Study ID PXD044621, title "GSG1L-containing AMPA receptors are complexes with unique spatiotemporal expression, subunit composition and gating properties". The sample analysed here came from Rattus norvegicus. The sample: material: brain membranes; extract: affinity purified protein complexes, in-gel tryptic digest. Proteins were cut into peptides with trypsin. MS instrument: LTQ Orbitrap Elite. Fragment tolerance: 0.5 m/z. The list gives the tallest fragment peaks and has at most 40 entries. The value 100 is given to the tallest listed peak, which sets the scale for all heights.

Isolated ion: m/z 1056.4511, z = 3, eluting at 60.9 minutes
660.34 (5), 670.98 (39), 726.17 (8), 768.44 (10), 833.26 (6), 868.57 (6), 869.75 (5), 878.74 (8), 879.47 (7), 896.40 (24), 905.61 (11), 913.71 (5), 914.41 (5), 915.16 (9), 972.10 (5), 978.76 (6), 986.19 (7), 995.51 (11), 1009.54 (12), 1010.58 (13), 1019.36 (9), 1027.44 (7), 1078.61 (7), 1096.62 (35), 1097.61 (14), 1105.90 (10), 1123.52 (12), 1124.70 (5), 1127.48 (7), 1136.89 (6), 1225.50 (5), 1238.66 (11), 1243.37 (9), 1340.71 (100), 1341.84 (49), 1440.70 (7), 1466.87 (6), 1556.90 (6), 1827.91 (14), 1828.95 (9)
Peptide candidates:
1. C[Carbamidomethyl]KLEEMGFQDSDGDSQPFSLQET[Formyl]YEAK | doubtful
Fragment matches: [(660.34, "b5+"), (670.98, "y11++"), (768.44, "y6+"), (879.47, "y7-NH3+"), (896.40, "y7+"), (905.61, "b16-H2O++"), (914.41, "b16++"), (995.51, "b8+"), (1009.54, "y8+"), (1027.44, "b18-H2O++"), (1096.62, "y9+"), (1097.61, "y9+ iso1"), (1123.52, "b9+"), (1124.70, "b9+ iso1"), (1127.48, "b20-H2O++"), (1136.89, "b20++"), (1238.66, "b10+"), (1340.71, "y11+"), (1341.84, "y11+ iso1"), (1440.70, "b12+"), (1466.87, "b25-H2O++"), (1827.91, "b16+"), (1828.95, "b16+ iso1")]